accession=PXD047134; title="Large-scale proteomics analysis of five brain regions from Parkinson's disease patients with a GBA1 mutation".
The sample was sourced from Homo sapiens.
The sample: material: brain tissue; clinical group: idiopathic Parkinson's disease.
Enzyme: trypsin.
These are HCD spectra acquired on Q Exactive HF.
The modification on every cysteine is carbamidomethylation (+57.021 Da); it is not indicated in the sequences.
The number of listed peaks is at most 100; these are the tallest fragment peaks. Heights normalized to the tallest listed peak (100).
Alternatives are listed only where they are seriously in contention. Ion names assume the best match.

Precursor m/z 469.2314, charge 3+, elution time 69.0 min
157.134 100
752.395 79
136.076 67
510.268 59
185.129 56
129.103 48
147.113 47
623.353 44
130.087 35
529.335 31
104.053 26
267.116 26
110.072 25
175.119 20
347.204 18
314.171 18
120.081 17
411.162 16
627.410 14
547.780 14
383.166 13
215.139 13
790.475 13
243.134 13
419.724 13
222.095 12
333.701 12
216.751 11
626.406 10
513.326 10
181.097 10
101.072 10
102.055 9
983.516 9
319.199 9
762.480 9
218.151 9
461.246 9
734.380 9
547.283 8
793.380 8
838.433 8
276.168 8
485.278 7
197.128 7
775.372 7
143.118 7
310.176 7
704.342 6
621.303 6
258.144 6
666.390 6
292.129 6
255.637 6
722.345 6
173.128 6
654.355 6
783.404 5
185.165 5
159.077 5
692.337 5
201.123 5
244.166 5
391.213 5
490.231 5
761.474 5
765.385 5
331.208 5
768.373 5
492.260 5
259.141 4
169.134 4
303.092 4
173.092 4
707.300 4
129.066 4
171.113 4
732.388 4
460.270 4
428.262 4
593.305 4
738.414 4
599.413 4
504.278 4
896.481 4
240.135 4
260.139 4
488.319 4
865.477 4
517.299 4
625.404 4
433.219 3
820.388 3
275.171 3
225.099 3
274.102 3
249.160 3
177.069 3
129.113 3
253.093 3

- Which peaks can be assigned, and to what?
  {"101.072": "Imm-Q", "102.055": "Imm-E", "104.053": "Imm-M", "110.072": "Imm-H", "129.103": "y1-H2O", "130.087": "y1-NH3", "136.076": "Imm-Y", "147.113": "y1", "258.144": "y2-NH3", "267.116": "a2", "275.171": "y2", "492.260": "y8^2", "517.299": "y4", "547.283": "y9-H2O^2", "547.780": "y9-NH3^2", "654.355": "y5", "765.385": "y6-H2O", "783.404": "y6", "896.481": "y7", "983.516": "y8"}

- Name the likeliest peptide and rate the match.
  MYQSLEHELQK
Match confidence: 99%
Next best: none close